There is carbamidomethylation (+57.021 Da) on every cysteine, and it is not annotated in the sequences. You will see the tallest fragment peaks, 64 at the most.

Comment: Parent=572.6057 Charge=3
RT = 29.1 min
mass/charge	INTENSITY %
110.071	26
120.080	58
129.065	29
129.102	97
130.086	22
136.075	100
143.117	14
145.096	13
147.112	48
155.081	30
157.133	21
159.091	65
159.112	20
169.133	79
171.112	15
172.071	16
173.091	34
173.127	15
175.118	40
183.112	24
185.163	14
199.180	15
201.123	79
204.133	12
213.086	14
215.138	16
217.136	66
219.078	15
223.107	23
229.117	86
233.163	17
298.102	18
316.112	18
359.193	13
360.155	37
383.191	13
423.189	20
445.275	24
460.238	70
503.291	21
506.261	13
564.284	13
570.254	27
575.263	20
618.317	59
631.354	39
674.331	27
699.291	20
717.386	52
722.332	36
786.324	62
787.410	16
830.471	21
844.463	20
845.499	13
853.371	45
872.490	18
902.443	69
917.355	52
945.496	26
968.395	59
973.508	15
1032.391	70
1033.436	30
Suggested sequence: unknown
Observed mass: 1714.795 Da

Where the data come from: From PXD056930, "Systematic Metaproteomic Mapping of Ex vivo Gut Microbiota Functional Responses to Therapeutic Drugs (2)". Enzymatic digestion was performed using trypsin. Which instrument and fragmentation? Orbitrap Exploris 480 and HCD.